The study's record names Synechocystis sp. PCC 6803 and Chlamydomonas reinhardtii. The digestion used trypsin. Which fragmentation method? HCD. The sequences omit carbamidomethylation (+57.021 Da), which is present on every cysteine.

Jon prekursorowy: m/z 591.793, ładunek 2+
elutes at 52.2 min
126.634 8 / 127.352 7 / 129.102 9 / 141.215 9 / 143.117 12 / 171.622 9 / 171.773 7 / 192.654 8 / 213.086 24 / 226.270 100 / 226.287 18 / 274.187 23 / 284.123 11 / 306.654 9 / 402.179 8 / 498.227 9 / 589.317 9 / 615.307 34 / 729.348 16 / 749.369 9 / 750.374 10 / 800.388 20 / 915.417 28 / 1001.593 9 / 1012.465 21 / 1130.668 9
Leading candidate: GLPDANPEDVR, 99%
Intensity explained: 40%
Cleavages seen: 6 of 10
From protein: Suppressor of forked domain-containing protein (CHLRE_16g670300v5, A0A2K3CUA0)
Species: Chlamydomonas reinhardtii
Measured neutral mass: 1181.571 Da
Stretches of unproven order: G1-L2, P7-D9, V10-R11
Fragment assignments:
615.307 → y5
915.417 → y8
274.187 → y2
1012.465 → y9
800.388 → y7
729.348 → y6
143.117 → a2
284.123 → internal PDA
498.227 → y9-NH3++